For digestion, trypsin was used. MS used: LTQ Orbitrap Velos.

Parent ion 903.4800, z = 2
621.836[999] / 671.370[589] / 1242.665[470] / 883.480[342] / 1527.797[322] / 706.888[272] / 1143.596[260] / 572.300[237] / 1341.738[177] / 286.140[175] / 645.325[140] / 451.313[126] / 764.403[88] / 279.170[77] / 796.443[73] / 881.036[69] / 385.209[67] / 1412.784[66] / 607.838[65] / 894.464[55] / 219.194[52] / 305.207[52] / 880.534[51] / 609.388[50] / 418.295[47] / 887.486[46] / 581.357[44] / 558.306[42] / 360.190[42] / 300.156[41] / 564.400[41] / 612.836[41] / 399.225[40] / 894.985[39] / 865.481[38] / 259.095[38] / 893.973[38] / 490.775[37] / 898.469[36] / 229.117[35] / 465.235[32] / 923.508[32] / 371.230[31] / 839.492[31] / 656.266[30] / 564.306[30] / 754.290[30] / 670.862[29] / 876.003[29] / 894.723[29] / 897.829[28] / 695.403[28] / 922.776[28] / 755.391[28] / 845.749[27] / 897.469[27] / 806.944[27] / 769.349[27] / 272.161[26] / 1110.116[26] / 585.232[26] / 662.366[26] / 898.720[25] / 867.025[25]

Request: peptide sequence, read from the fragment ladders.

Given a precursor m/z of 903.4800 and a charge of 2+, the neutral mass equals 1804.945 Da.

The y-ion series, read from the C-terminus, with a start of 19.018 (water plus a proton):
y2 279.170: +260.152 = a gap consistent with F + L/I
y 465.235: +186.065 = a gap consistent with W, or A + D, or E + G
y 564.306: +99.071 = V
From: last y ion; to: whole peptide (MH+); difference: 1241.65 = an unassigned stretch

With a proton (1.007) as the starting point, the b ladder from the N-terminus reads:
b1 418.295: +417.288 = L/I with the terminal +304.21
b2 581.357: +163.062 = Y
b3 695.403: +114.046 = N
b4 796.443: +101.040 = T
b5 883.480: +87.037 = S
b7 1143.596: +260.116 = a gap consistent with L/I + M(+15.99), or P + Y
b8 1242.665: +99.069 = V
b9 1341.738: +99.073 = V
b10 1412.784: +71.046 = A
b11 1527.797: +115.013 = D
Subtracting water and the last b ion from MH+: 260.15 = a gap consistent with F + L/I

Reading, N- to C-terminus: [+304.2054]-LYNTS{260.116}VVAD{260.152} (unresolved stretches are given as masses). Mass does not tell L from I, so L stands for either.

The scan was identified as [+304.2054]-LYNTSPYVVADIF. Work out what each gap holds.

Gap 260.116 -> PY (260.116)
Gap 260.152 -> IF (260.152)
Whole peptide: calculated 1804.955 Da, measured 1804.945.

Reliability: 99%
Fragment matches:
y2 +IF 279.170
y4 +AD 465.235
y5 +V 564.306
b1 +[+304.2054]-L 418.295
b2 +Y 581.357
b3 +N 695.403
b4 +T 796.443
b5 +S 883.480
b7 +PY 1143.596
b8 +V 1242.665
b9 +V 1341.738
b10 +A 1412.784
b11 +D 1527.797
b5-H2O 865.481
internal TSP 286.140
internal ADI 300.156
internal PYV 360.190
internal VVAD 385.209
internal VADI 399.225
internal PYVVAD 645.325